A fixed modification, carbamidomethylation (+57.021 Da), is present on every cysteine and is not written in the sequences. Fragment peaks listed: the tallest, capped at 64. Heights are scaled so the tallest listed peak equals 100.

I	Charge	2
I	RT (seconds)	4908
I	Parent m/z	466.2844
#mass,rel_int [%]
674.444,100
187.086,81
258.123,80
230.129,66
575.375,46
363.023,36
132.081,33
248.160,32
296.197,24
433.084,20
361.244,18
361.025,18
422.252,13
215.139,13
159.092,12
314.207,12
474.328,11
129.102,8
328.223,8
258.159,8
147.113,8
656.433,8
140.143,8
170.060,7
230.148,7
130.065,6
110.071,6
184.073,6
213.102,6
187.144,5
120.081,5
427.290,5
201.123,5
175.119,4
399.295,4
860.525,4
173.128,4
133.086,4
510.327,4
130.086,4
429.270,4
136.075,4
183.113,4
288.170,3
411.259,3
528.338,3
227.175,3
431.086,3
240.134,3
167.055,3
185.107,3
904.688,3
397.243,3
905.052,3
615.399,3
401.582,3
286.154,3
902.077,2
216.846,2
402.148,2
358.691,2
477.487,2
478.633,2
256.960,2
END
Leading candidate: AWVTLLTK
Confidence in the match: 99%
PTMs: none; Calculated mass: 930.5539 Da; Bonds covered: 7 of 7; Order taken from the database: none
Fragment annotation: 129.102 y1-H2O, 130.086 y1-NH3, 147.113 y1, 159.092 W immonium, 173.128 internal-VT-CO, 183.113 internal-VT-H2O, 187.144 internal-TL-CO, 201.123 internal-VT, 215.139 internal-TL, 227.175 internal-LL, 230.129 a2, 230.148 y2-H2O, 248.160 y2, 258.123 b2, 258.159 internal-WV-CO, 286.154 internal-WV, 296.197 internal-VTL-H2O, 314.207 internal-VTL, 328.223 internal-TLL, 361.244 y3, 422.252 y7-NH3^2+, 427.290 internal-VTLL, 429.270 internal-TLLT, 474.328 y4, 575.375 y5, 656.433 y6-H2O, 674.444 y6, 860.525 y7

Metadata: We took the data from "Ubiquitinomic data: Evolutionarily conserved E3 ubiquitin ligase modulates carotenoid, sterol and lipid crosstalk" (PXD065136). Source species: Phaffia rhodozyma. Sample details: strain: CBS 6938; material: cells; time: 12 h culture; extract: K-ε-GG ubiquitin remnant peptide enrichment. Protease: trypsin. Mass spectrometer Q Exactive HF-X, fragmentation HCD.